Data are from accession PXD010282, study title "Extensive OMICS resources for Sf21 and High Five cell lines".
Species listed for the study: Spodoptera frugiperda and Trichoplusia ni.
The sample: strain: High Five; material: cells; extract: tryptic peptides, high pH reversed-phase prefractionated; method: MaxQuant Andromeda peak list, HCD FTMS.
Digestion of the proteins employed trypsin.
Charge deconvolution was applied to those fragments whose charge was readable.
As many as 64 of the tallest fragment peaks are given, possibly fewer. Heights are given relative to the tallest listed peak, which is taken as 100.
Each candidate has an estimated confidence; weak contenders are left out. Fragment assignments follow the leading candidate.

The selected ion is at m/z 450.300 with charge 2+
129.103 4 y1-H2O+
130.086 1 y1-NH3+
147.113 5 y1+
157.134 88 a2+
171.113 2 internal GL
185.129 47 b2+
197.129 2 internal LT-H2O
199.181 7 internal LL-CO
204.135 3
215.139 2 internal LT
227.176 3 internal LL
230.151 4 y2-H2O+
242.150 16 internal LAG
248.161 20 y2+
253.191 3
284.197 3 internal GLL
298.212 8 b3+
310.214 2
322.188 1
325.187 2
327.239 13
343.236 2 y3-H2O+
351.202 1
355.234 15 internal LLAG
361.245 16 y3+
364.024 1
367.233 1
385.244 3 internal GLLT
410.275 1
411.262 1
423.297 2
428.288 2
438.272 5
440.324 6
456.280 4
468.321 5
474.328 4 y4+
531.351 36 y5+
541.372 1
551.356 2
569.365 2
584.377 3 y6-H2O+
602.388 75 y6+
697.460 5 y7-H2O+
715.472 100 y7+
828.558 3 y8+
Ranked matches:
* ALLAGLLTK, probability 0.99
Formula: C42H78N10O11 | Explained intensity: 89% | Bond coverage: 8 of 8 | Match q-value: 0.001 | Measured neutral mass: 898.585 Da